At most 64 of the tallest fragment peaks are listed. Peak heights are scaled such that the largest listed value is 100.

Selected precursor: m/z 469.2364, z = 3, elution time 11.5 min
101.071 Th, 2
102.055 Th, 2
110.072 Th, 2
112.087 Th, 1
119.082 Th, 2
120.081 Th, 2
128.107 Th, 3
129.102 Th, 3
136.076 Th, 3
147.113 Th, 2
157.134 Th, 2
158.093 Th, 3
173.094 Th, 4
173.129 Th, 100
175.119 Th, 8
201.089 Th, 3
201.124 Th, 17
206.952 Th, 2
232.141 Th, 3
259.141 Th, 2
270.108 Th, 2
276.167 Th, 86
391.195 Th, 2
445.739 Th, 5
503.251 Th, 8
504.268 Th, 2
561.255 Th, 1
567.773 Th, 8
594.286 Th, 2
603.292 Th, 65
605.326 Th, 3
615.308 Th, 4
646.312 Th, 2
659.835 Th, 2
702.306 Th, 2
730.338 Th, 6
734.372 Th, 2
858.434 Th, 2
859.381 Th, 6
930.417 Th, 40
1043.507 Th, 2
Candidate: SLAEDRETLDTR
How sure: very high
Close rivals: nothing close
Molecular formula: C56H96N18O24
Matched intensity: 78%
Backbone bonds with an ion: 10 of 11
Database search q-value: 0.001
Ions assigned: 102.055 -> Imm-E, 112.087 -> Imm-R-NH3, 158.093 -> y1-NH3+, 173.094 -> internal AE-CO, 173.129 -> a2+, 175.119 -> y1+, 201.089 -> internal AE, 201.124 -> b2+, 259.141 -> y2-NH3+, 276.167 -> y2+, 391.195 -> y3+, 445.739 -> y7++, 503.251 -> y8++, 567.773 -> y9++, 594.286 -> y10-H2O++, 603.292 -> y10++, 605.326 -> y5+, 659.835 -> y11++, 734.372 -> y6+

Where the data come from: Digestion of the proteins employed trypsin. Fragmentation: HCD; instrument: Q Exactive HF.